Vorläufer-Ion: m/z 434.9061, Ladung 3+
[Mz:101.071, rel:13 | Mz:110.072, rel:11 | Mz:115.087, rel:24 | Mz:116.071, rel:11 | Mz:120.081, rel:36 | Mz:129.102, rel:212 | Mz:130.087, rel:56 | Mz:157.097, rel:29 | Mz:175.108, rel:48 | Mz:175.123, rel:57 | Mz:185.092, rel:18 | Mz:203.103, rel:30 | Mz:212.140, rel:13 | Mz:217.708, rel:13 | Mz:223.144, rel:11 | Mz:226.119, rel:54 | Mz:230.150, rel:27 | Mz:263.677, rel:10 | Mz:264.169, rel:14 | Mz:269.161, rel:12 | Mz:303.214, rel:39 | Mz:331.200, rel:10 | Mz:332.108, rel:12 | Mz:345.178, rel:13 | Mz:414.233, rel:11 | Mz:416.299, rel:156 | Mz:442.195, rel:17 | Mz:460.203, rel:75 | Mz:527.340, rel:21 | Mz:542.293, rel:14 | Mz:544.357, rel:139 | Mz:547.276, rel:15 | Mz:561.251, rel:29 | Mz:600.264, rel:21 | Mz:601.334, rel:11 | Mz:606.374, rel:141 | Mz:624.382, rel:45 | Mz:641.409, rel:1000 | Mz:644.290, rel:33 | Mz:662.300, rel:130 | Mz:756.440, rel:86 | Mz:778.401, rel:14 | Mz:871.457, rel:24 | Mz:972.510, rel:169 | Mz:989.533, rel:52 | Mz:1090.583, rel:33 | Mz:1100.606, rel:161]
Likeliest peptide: TTKTDDPQLKR
Assignment confidence: 99%
Calculated mass: 1301.6939 Da; Precursor error: +1.9 ppm; Intensity explained: 75%; Bond coverage: 9 of 10; Source protein: Cyclic AMP-dependent transcription factor ATF-1 (ATF1, P18846); Residues: 206-216; Organism: Homo sapiens
Peak identities:
641.41: y5
972.51: y8
1100.61: y9
416.30: y3
544.36: y4
662.30: b6
756.44: y6
460.20: internal KTDD
226.12: internal PQ
175.11: a2
624.38: y5-NH3
303.21: y2
644.29: b6-H2O
203.10: b2
157.10: b3-H2O(2+)
230.15: internal TK
871.46: y7
185.09: b2-H2O
547.28: b5
542.29: y9-NH3(2+)
264.17: y4-NH3(2+)
212.14: internal TK-H2O
345.18: internal KTD
101.07: immonium Q
332.11: internal TDD
414.23: b4-H2O
601.33: y10(2+)
331.20: b3

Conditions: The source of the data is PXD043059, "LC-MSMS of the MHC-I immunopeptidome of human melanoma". The sample comes from Homo sapiens. Recorded for this sample: extract: MHC class I immunoprecipitated peptides. No enzymatic digestion preceded the measurement of these peptides. Acquisition was done on orbitrap.